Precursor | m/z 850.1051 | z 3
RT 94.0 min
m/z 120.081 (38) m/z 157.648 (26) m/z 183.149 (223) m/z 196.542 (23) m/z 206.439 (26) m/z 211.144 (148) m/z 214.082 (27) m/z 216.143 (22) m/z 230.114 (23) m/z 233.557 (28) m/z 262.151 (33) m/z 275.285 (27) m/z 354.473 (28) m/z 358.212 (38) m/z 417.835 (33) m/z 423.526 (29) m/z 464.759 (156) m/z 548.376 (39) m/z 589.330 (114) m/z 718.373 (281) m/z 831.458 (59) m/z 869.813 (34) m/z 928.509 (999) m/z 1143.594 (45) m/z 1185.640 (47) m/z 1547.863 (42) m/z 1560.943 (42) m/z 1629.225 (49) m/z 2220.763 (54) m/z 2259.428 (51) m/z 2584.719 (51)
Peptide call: IAPIFFNTQEDSGSLPIELDVSR, probability 90%
Precursor error: +3.1 ppm | Cleavages seen: 6 of 22 | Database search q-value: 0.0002 | Measured neutral mass: 2547.293 Da | Residues the ladder does not order: I1-S12, G13-L15, L19-V21, S22-R23
Fragment matches: 120.081 -> Imm-F, 183.149 -> PI-CO internal, 211.144 -> PI internal, 230.114 -> y4-NH3++, 262.151 -> y2+, 358.212 -> PIF internal, 464.759 -> y8++, 589.330 -> y5+, 718.373 -> y6+, 831.458 -> y7+, 928.509 -> y8+, 1143.594 -> b10-H2O+, 1185.640 -> y11+

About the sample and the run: Origin (species): Candidatus Thiodictyon syntrophicum str. Cad16. Sample conditions: strain: Cad16T; genome: GCA_002813775.1; material: cells from in situ dialysis bag culture; medium: autotrophic Pfennig's medium II; setting: Lake Cadagno chemocline, in situ. Proteolytic enzyme: trypsin. Measured on Q Exactive (HCD).